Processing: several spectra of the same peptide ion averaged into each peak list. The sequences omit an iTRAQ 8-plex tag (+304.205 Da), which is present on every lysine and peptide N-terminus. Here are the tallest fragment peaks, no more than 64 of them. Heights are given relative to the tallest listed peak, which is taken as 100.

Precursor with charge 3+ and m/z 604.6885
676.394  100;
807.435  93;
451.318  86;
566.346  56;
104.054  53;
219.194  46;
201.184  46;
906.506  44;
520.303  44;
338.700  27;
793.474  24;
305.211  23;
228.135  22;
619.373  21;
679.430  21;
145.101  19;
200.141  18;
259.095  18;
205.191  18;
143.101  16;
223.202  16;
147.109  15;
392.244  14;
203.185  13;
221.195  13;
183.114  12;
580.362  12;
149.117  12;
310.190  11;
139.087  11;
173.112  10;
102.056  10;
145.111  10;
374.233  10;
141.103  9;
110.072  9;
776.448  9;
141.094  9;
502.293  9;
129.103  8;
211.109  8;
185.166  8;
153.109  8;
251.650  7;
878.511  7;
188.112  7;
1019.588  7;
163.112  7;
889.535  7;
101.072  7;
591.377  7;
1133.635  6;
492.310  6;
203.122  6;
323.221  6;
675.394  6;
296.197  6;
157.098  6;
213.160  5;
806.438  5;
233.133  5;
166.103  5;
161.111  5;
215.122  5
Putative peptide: SQVGMVLNLDK (prob. 99%)
Mods: only the fixed ones
Formula: C65[13C]14H138N20[15N]2O23S
Monoisotopic mass: 1811.0436 Da
Matched intensity: 61%
Backbone bonds with an ion: 10 of 10
Residues the ladder does not order: none
Ions assigned: 101.072 -> immonium Q, 104.054 -> immonium M, 129.103 -> int VG-CO, 157.098 -> int VG, 185.166 -> int VL-CO, 200.141 -> int QV-CO, 213.160 -> int VL, 228.135 -> int QV, 305.211 -> tag ion, 392.244 -> b(1), 451.318 -> y(1), 492.310 -> a(2), 502.293 -> b(2)-H2O, 520.303 -> b(2), 566.346 -> y(2), 591.377 -> a(3), 619.373 -> b(3), 676.394 -> b(4), 679.430 -> y(3), 776.448 -> y(4)-NH3, 793.474 -> y(4), 807.435 -> b(5), 878.511 -> a(6), 889.535 -> y(5)-NH3, 906.506 -> b(6), 1019.588 -> b(7), 1133.635 -> b(8)

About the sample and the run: The sample derives from Escherichia coli. Fragmentation was carried out by HCD.